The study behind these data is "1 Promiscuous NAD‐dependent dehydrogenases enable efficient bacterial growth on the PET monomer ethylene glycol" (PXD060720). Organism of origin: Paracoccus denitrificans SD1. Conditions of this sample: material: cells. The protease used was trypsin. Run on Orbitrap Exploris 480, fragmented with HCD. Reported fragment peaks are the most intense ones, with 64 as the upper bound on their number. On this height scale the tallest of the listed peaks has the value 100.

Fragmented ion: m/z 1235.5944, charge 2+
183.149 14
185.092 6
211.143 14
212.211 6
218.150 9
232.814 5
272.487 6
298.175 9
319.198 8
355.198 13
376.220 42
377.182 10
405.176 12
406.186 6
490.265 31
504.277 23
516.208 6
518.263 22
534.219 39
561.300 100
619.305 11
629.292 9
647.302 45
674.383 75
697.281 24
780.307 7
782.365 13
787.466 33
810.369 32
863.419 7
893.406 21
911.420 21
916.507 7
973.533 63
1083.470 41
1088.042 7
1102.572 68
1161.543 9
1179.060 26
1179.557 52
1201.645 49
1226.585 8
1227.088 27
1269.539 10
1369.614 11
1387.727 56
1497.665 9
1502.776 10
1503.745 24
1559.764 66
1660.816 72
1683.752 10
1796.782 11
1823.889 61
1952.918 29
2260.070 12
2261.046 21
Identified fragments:
561.30  y6
674.38  y7
1660.82  y16
1102.57  y11
1559.76  y15
973.53  y10
1823.89  y17
1387.73  y13
1179.56  y22 2+ iso1
1201.65  y12
647.30  b6
376.22  y4
1083.47  b10
534.22  int. PSGYE
787.47  y8
810.37  b7
490.27  a5
1952.92  y18
1227.09  prec-NH3 2+
1179.06  y22 2+
697.28  int. PSGYEY
504.28  y5
518.26  b5
893.41  b8-H2O
911.42  b8
211.14  b2
183.15  a2
355.20  b4
405.18  int. PSGY
2260.07  y21
619.31  a6
1796.78  b16
1502.78  y14
1269.54  b11
1497.67  b13
629.29  b6-H2O
298.18  b3
218.15  y2
319.20  y3
1226.59  prec-H2O 2+
916.51  y9
185.09  int. PS
Plausible peptides:
* LPSGYEYTGDWVEGEILGQGTAK | confident, 99%
Calculated mass: 2469.1700 Da
Precursor error: +1.7 ppm
Matched intensity: 90%
Bonds covered: 21 of 22
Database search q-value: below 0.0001
Protein's organism: Paracoccus denitrificans
Order not shown by the fragments: A22-K23